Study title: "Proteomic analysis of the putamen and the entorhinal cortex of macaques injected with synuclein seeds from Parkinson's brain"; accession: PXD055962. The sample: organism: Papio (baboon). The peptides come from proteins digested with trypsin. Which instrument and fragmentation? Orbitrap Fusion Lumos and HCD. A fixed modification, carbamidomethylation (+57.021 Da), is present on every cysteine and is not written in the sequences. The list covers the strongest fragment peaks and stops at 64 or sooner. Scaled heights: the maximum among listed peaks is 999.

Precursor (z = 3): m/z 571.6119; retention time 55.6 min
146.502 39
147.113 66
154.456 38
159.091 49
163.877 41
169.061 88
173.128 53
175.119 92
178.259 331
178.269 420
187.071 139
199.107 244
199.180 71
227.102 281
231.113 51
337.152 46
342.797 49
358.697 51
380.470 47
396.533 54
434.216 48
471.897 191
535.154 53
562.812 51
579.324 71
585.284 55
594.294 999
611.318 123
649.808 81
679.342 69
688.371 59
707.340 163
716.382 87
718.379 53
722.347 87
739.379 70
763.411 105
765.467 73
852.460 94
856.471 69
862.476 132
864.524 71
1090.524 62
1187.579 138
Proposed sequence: EGLPEPSDATHLFSGR (confidence 90%)
Modified residues: none | Theoretical neutral mass: 1711.8166 Da | Backbone bonds with an ion: 7 of 15 | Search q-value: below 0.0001 | Source protein: ADAM metallopeptidase domain 11 (ADAM11, A0A096P637) | Precursor neutral mass: 1711.814 Da | Order taken from the database: E1-G2, P4-E5, S7-T10, L12-G15
Peak identities:
146.502 39 ?
147.113 66 ?
154.456 38 ?
159.091 49 ?
163.877 41 ?
169.061 88 b2-H2O
173.128 53 ?
175.119 92 y1
178.259 331 ?
178.269 420 ?
187.071 139 b2
199.107 244 ?
199.180 71 ?
227.102 281 ?
231.113 51 ?
337.152 46 ?
342.797 49 ?
358.697 51 y6^2+
380.470 47 ?
396.533 54 ?
434.216 48 ?
471.897 191 y13^3+
535.154 53 ?
562.812 51 ?
579.324 71 y5
585.284 55 y11-H2O^2+
594.294 999 y11^2+
611.318 123 ?
649.808 81 y12-H2O^2+
679.342 69 ?
688.371 59 ?
707.340 163 y13^2+
716.382 87 y6
718.379 53 ?
722.347 87 ?
739.379 70 ?
763.411 105 ?
765.467 73 ?
852.460 94 ?
856.471 69 ?
862.476 132 ?
864.524 71 ?
1090.524 62 y10
1187.579 138 y11